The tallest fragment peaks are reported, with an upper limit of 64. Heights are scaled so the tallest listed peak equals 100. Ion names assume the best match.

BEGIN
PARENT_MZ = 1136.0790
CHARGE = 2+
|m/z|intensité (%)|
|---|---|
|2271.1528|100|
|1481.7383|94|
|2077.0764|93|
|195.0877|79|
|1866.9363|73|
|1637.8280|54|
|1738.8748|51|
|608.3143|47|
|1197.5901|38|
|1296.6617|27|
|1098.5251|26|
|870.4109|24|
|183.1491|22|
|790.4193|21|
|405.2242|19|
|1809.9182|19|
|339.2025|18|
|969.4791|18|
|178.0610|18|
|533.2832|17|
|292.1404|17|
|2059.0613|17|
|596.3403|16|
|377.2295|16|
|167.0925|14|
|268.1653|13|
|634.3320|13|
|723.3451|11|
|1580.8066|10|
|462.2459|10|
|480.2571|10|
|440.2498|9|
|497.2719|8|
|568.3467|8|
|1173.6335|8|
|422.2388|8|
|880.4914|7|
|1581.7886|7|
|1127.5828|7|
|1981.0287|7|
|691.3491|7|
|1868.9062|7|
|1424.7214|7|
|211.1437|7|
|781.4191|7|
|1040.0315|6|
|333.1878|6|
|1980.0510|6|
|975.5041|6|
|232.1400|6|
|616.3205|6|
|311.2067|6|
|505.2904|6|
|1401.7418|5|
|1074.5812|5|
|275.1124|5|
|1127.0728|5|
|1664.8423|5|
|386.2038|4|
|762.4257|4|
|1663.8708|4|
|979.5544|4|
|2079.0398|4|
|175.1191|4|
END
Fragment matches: 167.0925 -> a2+, 175.1191 -> y1+, 183.1491 -> internal PI-CO, 195.0877 -> b2+, 211.1437 -> internal PI, 232.1400 -> y2+, 268.1653 -> internal PIG, 292.1404 -> b3+, 333.1878 -> y3+, 339.2025 -> internal PIGA, 377.2295 -> a4+, 405.2242 -> b4+, 440.2498 -> internal PIGAT, 462.2459 -> b5+, 480.2571 -> y4+, 497.2719 -> internal PIGATG, 505.2904 -> a6+, 533.2832 -> b6+, 608.3143 -> y5+, 616.3205 -> b7-H2O+, 634.3320 -> b7+, 691.3491 -> b8+, 723.3451 -> y6+, 762.4257 -> a9+, 790.4193 -> b9+, 870.4109 -> y7+, 969.4791 -> y8+, 975.5041 -> b11+, 1098.5251 -> y9+, 1127.0728 -> p-H2O++, 1127.5828 -> p-H2O++ 13C, 1173.6335 -> b13+, 1197.5901 -> y10+, 1296.6617 -> y11+, 1401.7418 -> b15+, 1424.7214 -> y12+, 1481.7383 -> y13+, 1580.8066 -> y14+, 1637.8280 -> y15+, 1738.8748 -> y16+, 1809.9182 -> y17+, 1866.9363 -> y18+, 2059.0613 -> y20-H2O+, 2077.0764 -> y20+, 2079.0398 -> b21-H2O+, 2271.1528 -> p+
Sequences that fit:
1. GHPIGATGVGQVVEVFDQFTGR (99%)
Mods: none | Elemental formula: C101H155N29O31 | Precursor mass error: -0.4 ppm | Bond coverage: 20 of 21 | Precursor neutral mass: 2270.143 Da

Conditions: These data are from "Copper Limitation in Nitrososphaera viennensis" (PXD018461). Origin (species): Nitrososphaera viennensis EN76. Recorded for this sample: strain: EN76; material: cells; treatment: copper limitation (TETA chelator); time: 13 days; extract: TRIzol protein extract. Peptides were generated by digestion with trypsin. Source instrument: Q Exactive Plus. Fragment peaks have been charge-reduced to 1+ wherever their charge could be determined.